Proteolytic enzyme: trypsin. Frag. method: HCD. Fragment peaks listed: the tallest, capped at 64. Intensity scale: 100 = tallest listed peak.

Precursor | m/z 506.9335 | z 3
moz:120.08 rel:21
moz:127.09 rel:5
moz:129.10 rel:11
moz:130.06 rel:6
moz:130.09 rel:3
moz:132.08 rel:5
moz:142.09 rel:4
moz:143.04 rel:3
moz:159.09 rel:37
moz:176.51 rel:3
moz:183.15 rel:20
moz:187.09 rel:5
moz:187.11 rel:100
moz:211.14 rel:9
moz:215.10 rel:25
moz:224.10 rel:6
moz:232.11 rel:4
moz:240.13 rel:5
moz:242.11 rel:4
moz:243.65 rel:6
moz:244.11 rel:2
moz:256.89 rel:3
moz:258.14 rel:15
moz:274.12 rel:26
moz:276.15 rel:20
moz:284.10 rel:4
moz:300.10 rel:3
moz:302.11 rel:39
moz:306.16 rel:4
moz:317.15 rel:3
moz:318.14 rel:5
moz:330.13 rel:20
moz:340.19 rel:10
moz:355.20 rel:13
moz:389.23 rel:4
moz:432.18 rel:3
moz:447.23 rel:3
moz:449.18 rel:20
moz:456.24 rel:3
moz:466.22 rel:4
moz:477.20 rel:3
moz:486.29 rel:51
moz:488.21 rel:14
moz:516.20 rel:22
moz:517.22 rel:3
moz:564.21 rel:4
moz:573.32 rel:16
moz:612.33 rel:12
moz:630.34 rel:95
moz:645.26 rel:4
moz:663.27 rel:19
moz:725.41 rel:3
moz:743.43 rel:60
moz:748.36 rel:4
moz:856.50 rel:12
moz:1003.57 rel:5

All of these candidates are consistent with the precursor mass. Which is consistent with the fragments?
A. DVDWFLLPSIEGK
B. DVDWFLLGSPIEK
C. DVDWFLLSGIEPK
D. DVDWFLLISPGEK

The answer is B, DVDWFLLGSPIEK. The counts of b and y ions that match are 8 for A, 13 for B, 11 for C and 9 for D.

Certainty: almost certain, 99%
Peak labels: 120.08 is imm. F, 129.10 is y1-H2O, 130.09 is y1-NH3, 159.09 is imm. W, 183.15 is int(PI-CO), 187.11 is a2, 211.14 is int(PI), 215.10 is b2, 224.10 is int(GSP-H2O), 242.11 is int(GSP), 243.65 is y4++, 258.14 is y2-H2O, 274.12 is int(DW-CO), 276.15 is y2, 302.11 is int(DW), 330.13 is b3, 340.19 is int(PIE), 355.20 is int(LGSP), 389.23 is y3, 447.23 is int(WFL), 449.18 is int(DWF), 486.29 is y4, 488.21 is a4, 516.20 is b4, 573.32 is y5, 612.33 is y6-H2O, 630.34 is y6, 645.26 is b5-H2O, 663.27 is b5, 725.41 is y7-H2O, 743.43 is y7, 856.50 is y8, 1003.57 is y9